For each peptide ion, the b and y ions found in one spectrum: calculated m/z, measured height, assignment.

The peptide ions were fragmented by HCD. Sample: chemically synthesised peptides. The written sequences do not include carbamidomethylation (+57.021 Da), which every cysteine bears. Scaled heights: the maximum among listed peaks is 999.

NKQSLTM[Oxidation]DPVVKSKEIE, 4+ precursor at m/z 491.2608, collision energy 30
- 148.060 471 = y1+
- 229.622 64 = b4++
- 243.145 130 = b2+
- 261.145 233 = y2+
- 286.164 21 = b5++
- 336.687 90 = b6++
- 367.208 76 = y6++
- 371.204 110 = b3+
- 416.742 64 = y7++
- 458.236 820 = b4+
- 464.574 198 = y12+++
- 482.254 98 = b13+++
- 514.803 999 = y9++
- 518.282 73 = y4+
- 567.966 47 = b15+++
- 571.320 221 = b5+
- 572.316 514 = y10++
- 605.314 328 = y5+
- 605.661 51 = b16+++
- 615.313 73 = b11++
- 616.664 46 = y16+++
- 645.834 611 = y11++
- 672.367 58 = b6+
- 679.361 40 = b12++
- 696.358 820 = y12++
- 733.409 297 = y6+
- 832.477 205 = y7+
- 931.546 49 = y8+
- 1028.599 210 = y9+
- 1143.626 86 = y10+

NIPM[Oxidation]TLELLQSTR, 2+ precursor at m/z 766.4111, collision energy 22
- 175.119 3 = y1+
- 228.134 47 = b2+
- 276.167 3 = y2+
- 325.187 2 = b3+
- 363.199 12 = y3+
- 472.222 1 = b4+
- 491.257 13 = y4+
- 573.270 2 = b5+
- 604.341 11 = y5+
- 652.848 999 = y11++
- 686.354 7 = b6+
- 709.390 10 = y12++
- 717.425 9 = y6+
- 815.397 4 = b7+
- 846.468 18 = y7+
- 928.481 4 = b8+
- 959.552 6 = y8+
- 1041.565 5 = b9+
- 1060.600 10 = y9+
- 1169.623 4 = b10+
- 1207.635 4 = y10+
- 1256.656 1 = b11+
- 1304.688 88 = y11+

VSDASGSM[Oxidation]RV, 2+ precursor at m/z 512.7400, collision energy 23
- 187.108 460 = b2+
- 274.187 26 = y2+
- 302.135 342 = b3+
- 326.658 27 = y6++
- 362.176 36 = y7++
- 373.172 311 = b4+
- 419.690 108 = y8++
- 421.223 49 = y3+
- 454.201 170 = b9++
- 460.204 103 = b5+
- 463.206 196 = y9++
- 508.255 139 = y4+
- 517.225 40 = b6+
- 565.276 673 = y5+
- 652.308 999 = y6+
- 723.345 441 = y7+
- 838.372 934 = y8+
- 907.394 56 = b9+
- 925.404 643 = y9+

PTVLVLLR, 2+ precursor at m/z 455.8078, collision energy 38
- 175.119 585 = y1+
- 199.108 533 = b2+
- 288.203 104 = y2+
- 298.176 182 = b3+
- 401.287 205 = y3+
- 500.355 464 = y4+
- 613.440 776 = y5+
- 712.508 827 = y6+
- 813.556 999 = y7+

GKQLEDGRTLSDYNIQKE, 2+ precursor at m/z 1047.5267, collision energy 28
- 148.060 12 = y1+
- 186.124 133 = b2+
- 276.155 776 = y2+
- 314.182 139 = b3+
- 404.214 458 = y3+
- 427.266 135 = b4+
- 517.298 156 = y4+
- 556.309 116 = b5+
- 631.341 159 = y5+
- 650.828 86 = b12++
- 671.336 421 = b6+
- 712.362 31 = y12++
- 728.357 15 = b7+
- 732.360 123 = b13++
- 769.876 14 = y13++
- 789.381 827 = b14++
- 794.404 485 = y6+
- 845.923 672 = b15++
- 884.458 90 = b8+
- 890.939 98 = y15++
- 909.431 69 = y7+
- 909.953 999 = b16++
- 954.969 180 = y16++
- 974.000 831 = b17++
- 985.506 47 = b9+
- 996.463 125 = y8+
- 1019.016 43 = y17++
- 1098.590 207 = b10+
- 1109.547 39 = y9+
- 1185.622 93 = b11+
- 1210.595 33 = y10+
- 1300.649 611 = b12+
- 1423.718 294 = y12+
- 1463.713 117 = b13+
- 1538.745 79 = y13+
- 1577.755 234 = b14+
- 1667.787 77 = y14+
- 1690.839 430 = b15+
- 1780.871 45 = y15+
- 1818.898 215 = b16+

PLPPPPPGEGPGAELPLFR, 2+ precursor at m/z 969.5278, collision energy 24
- 175.119 2 = y1+
- 211.144 17 = b2+
- 308.197 9 = b3+
- 405.250 9 = b4+
- 502.302 4 = b5+
- 532.324 2 = y4+
- 645.408 4 = y5+
- 670.354 4 = y13++
- 718.880 10 = y14++
- 767.407 176 = y15++
- 815.933 75 = y16++
- 864.459 999 = y17++
- 921.001 9 = y18++
- 1056.584 5 = y10+
- 1339.700 3 = y13+
- 1436.753 7 = y14+
- 1533.806 16 = y15+
- 1630.859 18 = y16+
- 1727.911 2 = y17+

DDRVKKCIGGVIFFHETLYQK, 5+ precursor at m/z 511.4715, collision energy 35
- 147.113 486 = y1+
- 219.621 10 = y3++
- 231.061 8 = b2+
- 275.171 109 = y2+
- 371.714 25 = b6++
- 377.198 39 = b10+++
- 387.162 59 = b3+
- 438.235 158 = y3+
- 442.568 18 = y10+++
- 451.729 98 = b7++
- 459.738 629 = y7++
- 486.231 44 = b4+
- 508.271 146 = b8++
- 533.272 386 = y8++
- 536.782 77 = b9++
- 551.300 142 = y14+++
- 565.293 572 = b10++
- 591.647 17 = b15+++
- 606.806 562 = y9++
- 614.326 106 = b5+
- 614.827 999 = b11++
- 634.661 32 = b16+++
- 647.341 24 = y16+++
- 652.366 142 = y5+
- 663.348 202 = y10++
- 668.344 72 = b17+++
- 671.369 116 = b12++
- 741.393 22 = y12++
- 742.421 29 = b6+
- 744.903 19 = b13++
- 781.409 168 = y6+
- 818.437 29 = b14++
- 918.468 102 = y7+
- 1015.535 19 = b8+
- 1065.536 34 = y8+

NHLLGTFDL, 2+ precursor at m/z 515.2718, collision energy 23
- 132.102 442 = y1+
- 247.129 675 = y2+
- 252.109 65 = b2+
- 318.677 9 = b6++
- 365.193 149 = b3+
- 392.211 31 = b7++
- 394.197 96 = y3+
- 449.725 161 = b8++
- 478.277 287 = b4+
- 495.245 20 = y4+
- 535.299 109 = b5+
- 552.266 30 = y5+
- 636.346 433 = b6+
- 665.350 12 = y6+
- 778.435 12 = y7+
- 783.415 314 = b7+
- 898.442 999 = b8+

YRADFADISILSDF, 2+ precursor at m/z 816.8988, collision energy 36
- 166.086 306 = y1+
- 281.113 229 = y2+
- 320.172 37 = b2+
- 368.145 50 = y3+
- 391.209 11 = b3+
- 420.188 81 = b7++
- 476.730 14 = b8++
- 481.229 24 = y4+
- 506.236 211 = b4+
- 520.246 64 = b9++
- 653.304 86 = b5+
- 724.341 146 = b6+
- 839.368 999 = b7+
- 952.452 117 = b8+
- 1039.484 425 = b9+
- 1152.568 224 = b10+
- 1265.652 51 = b11+
- 1352.684 13 = b12+
- 1467.711 21 = b13+